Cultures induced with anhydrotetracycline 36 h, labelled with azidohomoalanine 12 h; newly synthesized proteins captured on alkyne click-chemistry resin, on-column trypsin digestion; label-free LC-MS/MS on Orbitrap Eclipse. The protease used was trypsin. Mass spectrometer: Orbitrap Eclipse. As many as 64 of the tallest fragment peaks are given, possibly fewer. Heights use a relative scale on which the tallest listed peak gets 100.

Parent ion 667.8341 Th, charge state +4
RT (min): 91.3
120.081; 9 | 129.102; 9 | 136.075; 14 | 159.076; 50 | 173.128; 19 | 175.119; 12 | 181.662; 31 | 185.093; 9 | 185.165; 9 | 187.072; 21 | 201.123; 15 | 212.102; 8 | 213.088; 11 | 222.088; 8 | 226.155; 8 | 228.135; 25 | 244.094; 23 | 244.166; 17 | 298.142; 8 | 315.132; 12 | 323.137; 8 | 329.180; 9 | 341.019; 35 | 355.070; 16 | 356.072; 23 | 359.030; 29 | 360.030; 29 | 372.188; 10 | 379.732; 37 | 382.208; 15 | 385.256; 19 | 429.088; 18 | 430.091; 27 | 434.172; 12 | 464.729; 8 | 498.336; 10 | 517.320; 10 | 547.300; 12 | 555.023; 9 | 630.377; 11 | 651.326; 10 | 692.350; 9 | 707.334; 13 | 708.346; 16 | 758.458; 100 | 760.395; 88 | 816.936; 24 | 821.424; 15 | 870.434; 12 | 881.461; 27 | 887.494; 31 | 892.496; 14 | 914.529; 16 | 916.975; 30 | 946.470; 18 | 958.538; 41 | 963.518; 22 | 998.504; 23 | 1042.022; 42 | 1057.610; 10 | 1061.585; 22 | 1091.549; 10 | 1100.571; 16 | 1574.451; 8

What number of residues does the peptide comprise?
26 residues.

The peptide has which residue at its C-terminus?
Residue: arginine (R).

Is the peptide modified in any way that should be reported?
No.

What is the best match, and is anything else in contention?
1. DAGAATVSYAELPNAHHAFDLAATVR | 0.99

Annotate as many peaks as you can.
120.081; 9 [immonium F] | 129.102; 9 [unassigned] | 136.075; 14 [immonium Y] | 159.076; 50 [a2] | 173.128; 19 [unassigned] | 175.119; 12 [y1] | 181.662; 31 [unassigned] | 185.093; 9 [unassigned] | 185.165; 9 [unassigned] | 187.072; 21 [b2] | 201.123; 15 [unassigned] | 212.102; 8 [unassigned] | 213.088; 11 [unassigned] | 222.088; 8 [unassigned] | 226.155; 8 [unassigned] | 228.135; 25 [unassigned] | 244.094; 23 [b3] | 244.166; 17 [unassigned] | 298.142; 8 [unassigned] | 315.132; 12 [b4] | 323.137; 8 [unassigned] | 329.180; 9 [unassigned] | 341.019; 35 [unassigned] | 355.070; 16 [unassigned] | 356.072; 23 [unassigned] | 359.030; 29 [unassigned] | 360.030; 29 [unassigned] | 372.188; 10 [unassigned] | 379.732; 37 [unassigned] | 382.208; 15 [unassigned] | 385.256; 19 [unassigned] | 429.088; 18 [unassigned] | 430.091; 27 [unassigned] | 434.172; 12 [unassigned] | 464.729; 8 [unassigned] | 498.336; 10 [unassigned] | 517.320; 10 [unassigned] | 547.300; 12 [unassigned] | 555.023; 9 [unassigned] | 630.377; 11 [unassigned] | 651.326; 10 [unassigned] | 692.350; 9 [unassigned] | 707.334; 13 [unassigned] | 708.346; 16 [unassigned] | 758.458; 100 [unassigned] | 760.395; 88 [y14(2+)] | 816.936; 24 [y15(2+)] | 821.424; 15 [unassigned] | 870.434; 12 [unassigned] | 881.461; 27 [y16(2+)] | 887.494; 31 [unassigned] | 892.496; 14 [y8] | 914.529; 16 [unassigned] | 916.975; 30 [y17(2+)] | 946.470; 18 [unassigned] | 958.538; 41 [unassigned] | 963.518; 22 [y9] | 998.504; 23 [y18(2+)] | 1042.022; 42 [y19(2+)] | 1057.610; 10 [unassigned] | 1061.585; 22 [unassigned] | 1091.549; 10 [y20(2+)] | 1100.571; 16 [y10] | 1574.451; 8 [unassigned]
Looks chimeric with: VQTAITM[Oxidation]GQVAEPYLPLR (3+), giving b2 = 228.14, b3 = 329.18, y3 = 385.26, y6 = 758.46, b9 = 946.47, y8 = 958.54, y9 = 1057.61